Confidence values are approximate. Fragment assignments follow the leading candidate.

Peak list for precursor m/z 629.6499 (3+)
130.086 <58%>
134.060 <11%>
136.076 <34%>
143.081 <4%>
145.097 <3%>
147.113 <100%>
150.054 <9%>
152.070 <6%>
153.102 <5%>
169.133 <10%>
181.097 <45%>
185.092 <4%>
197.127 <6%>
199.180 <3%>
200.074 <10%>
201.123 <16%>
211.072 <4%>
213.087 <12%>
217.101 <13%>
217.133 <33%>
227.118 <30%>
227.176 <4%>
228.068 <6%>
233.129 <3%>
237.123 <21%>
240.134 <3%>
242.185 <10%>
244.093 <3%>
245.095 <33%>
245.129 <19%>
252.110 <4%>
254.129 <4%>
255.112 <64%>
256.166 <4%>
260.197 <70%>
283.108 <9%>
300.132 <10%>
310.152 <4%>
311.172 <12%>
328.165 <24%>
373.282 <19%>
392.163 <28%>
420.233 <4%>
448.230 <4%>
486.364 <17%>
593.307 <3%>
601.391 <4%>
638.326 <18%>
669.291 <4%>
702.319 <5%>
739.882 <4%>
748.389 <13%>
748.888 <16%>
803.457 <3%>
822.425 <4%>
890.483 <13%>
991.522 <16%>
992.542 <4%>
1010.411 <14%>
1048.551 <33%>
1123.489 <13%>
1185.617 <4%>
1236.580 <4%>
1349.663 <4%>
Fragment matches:
y1+ +K 147.11
y2+ +L 260.20
y3+ +L 373.28
y4+ +L 486.36
y5+ +D 601.39
y7+ +SD 803.46
y8+ +S 890.48
y9+ +T 991.52
y10+ +G 1048.55
y11+ +H 1185.62
y11++ 593.31
y14++ +PVN 748.39
b2+ +M(+15.99)P 245.10
b3+ +F 392.16
y1-NH3+ 130.09
y2-H2O+ 242.19
y14-NH3++ 739.88
b2-CH4SO+ 181.10
b3-CH4SO+ 328.17
b6-CH4SO+ 638.33
a2+ 217.10
internal PV-CO 169.13
internal PV 197.13
internal LL-CO 199.18
internal PF-CO 217.13
internal LL 227.18
internal PF 245.13
internal NH 252.11
internal PVN 311.17
internal PVNH 448.23
y14++ isotope 748.89
Plausible peptides:
- M(+15.99)PFPVNHGTSSDDLLLK (99%)
Modifications: oxidation on M1 | Molecular formula: C83H131N21O27S | Calculated monoisotopic mass: 1885.9244 Da | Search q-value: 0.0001 | Observed mass: 1885.928 Da | Order not shown by the fragments: M1-P2, P4-N6, S11-D12

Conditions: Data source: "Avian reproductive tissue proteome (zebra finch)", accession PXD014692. Sample organism: Taeniopygia guttata. Sample conditions: run type: fraction series; extract: RIPA buffer protein extract, SDS-PAGE in-gel tryptic digest. Protein cleavage by trypsin. Mass spectrometer Q Exactive, fragmentation HCD.